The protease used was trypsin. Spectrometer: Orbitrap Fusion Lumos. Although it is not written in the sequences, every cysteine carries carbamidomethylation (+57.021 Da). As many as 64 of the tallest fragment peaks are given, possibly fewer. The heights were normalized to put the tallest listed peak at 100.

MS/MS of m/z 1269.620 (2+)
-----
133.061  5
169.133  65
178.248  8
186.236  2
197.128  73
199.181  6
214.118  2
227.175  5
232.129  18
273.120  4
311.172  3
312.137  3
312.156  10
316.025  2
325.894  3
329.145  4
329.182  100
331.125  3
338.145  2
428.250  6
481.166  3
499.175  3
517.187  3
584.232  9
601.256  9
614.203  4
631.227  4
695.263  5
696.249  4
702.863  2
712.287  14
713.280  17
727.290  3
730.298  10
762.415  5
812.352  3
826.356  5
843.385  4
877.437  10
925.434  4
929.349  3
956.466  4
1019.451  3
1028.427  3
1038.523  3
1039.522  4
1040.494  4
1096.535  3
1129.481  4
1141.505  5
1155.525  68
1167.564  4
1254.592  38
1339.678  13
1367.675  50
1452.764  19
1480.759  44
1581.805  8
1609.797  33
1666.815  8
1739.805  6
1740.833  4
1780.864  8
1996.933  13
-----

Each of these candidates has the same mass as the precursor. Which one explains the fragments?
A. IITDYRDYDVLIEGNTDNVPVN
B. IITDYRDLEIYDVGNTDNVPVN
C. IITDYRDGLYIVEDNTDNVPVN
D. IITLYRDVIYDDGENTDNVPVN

It's A: IITDYRDYDVLIEGNTDNVPVN.

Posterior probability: 0.99
What each peak is:
| m/z | ion |
|---|---|
| 133.061 | y1 |
| 169.133 | int. VP-CO |
| 197.128 | int. VP |
| 199.181 | a2 |
| 214.118 | y2-H2O |
| 227.175 | b2 |
| 232.129 | y2 |
| 273.120 | int. GNT |
| 311.172 | y3-H2O |
| 312.156 | y3-NH3 |
| 329.145 | int. DNV |
| 329.182 | y3 |
| 331.125 | int. NTD |
| 428.250 | y4 |
| 762.415 | b6 |
| 877.437 | b7 |
| 1040.494 | b8 |
| 1096.535 | b19-H2O^2+ |
| 1155.525 | b9 |
| 1254.592 | b10 |
| 1339.678 | a11 |
| 1367.675 | b11 |
| 1452.764 | a12 |
| 1480.759 | b12 |
| 1581.805 | a13 |
| 1609.797 | b13 |
| 1666.815 | b14 |
| 1780.864 | b15 |
| 1996.933 | b17 |